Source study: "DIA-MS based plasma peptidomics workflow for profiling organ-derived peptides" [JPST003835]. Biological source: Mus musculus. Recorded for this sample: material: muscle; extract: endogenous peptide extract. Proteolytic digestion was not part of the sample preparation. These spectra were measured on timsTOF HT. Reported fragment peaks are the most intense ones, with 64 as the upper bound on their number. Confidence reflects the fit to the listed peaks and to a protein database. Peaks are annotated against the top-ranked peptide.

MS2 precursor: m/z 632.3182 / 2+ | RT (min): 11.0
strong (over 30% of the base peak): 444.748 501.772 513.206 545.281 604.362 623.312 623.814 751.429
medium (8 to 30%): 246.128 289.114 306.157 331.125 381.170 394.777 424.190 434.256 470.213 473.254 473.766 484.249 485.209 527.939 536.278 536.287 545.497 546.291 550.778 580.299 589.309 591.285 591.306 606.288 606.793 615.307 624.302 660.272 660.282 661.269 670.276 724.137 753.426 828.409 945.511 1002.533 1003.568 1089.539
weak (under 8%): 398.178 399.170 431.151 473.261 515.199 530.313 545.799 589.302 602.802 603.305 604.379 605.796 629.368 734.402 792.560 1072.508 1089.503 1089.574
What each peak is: [(289.114, "int(SSGG)"), (306.157, "y2"), (434.256, "y3"), (444.748, "y7++"), (473.261, "y8++"), (485.209, "a6"), (501.772, "y9++"), (513.206, "b6"), (530.313, "y4-NH3"), (536.278, "y10-H2O++"), (545.281, "y10++"), (604.362, "y5"), (623.312, "parent-H2O++"), (623.814, "parent-NH3++"), (660.272, "b7"), (734.402, "y6-NH3"), (751.429, "y6"), (945.511, "y8"), (1002.533, "y9"), (1072.508, "b11-NH3"), (1089.503, "b11"), (1089.574, "y10")]
Assignment: SSSGGHFGLKMR [99%]
Modifications: none | Formula: C53H86N18O16S | Theoretical neutral mass: 1262.6190 Da | Intensity explained: 61% | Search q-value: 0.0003 | Source protein: Seminal vesicle secretory protein 5 (Svs5, P30933) | Protein's organism: Mus musculus